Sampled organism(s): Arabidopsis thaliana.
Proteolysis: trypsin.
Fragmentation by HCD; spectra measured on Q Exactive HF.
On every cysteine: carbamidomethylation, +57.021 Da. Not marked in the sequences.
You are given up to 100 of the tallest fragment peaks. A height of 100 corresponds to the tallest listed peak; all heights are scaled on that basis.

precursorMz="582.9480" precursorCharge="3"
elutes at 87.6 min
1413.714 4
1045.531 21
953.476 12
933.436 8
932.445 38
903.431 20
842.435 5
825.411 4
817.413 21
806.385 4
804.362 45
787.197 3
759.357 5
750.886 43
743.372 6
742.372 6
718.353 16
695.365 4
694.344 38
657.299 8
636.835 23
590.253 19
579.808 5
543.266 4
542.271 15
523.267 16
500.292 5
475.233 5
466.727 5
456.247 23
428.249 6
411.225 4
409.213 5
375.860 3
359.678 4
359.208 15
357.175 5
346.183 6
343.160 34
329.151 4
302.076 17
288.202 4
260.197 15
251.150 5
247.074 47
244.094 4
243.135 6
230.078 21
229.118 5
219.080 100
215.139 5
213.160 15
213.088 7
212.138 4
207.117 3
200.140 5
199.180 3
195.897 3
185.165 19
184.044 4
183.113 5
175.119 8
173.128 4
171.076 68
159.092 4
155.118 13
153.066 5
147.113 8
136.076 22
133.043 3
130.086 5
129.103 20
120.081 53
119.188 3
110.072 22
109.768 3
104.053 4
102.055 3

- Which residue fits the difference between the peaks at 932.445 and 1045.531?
  Gap of 113.086 observed, consistent with residue mass 113.084 for leucine or isoleucine (L/I).

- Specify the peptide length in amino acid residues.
  15 residues in total.

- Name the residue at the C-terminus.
  The residue is arginine (R).

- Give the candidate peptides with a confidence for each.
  {"DMLDNLIDVKDENGR": "99%"}

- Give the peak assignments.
  102.055: imm E, 104.053: imm M, 175.119: y1, 219.080: a2, 229.118: int(LD), 230.078: int(DN), 244.094: int(EN), 247.074: b2, 343.160: int(LDN), 346.183: y3, 359.678: y6++, 409.213: y7++, 456.247: int(LDNL), 466.727: y8++, 523.267: y9++, 579.808: y10++, 590.253: y5, 636.835: y11++, 694.344: y12++, 718.353: y6, 742.372: y13-NH3++, 750.886: y13++, 817.413: y7, 932.445: y8, 1045.531: y9

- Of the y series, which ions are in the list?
  y1, y3, y5, y6, y7, y8, y9, y10, y11, y12 and y13.

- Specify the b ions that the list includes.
  b2.

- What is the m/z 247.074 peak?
  The ion at m/z 247.074 is b2, corresponding to the first 2 residues (DM), charge 1+.

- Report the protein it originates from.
  Ent-kaurenoic acid oxidase 2 (KAO2, Q9C5Y2), residues 268 to 282 (other genes whose proteins hold it: 1).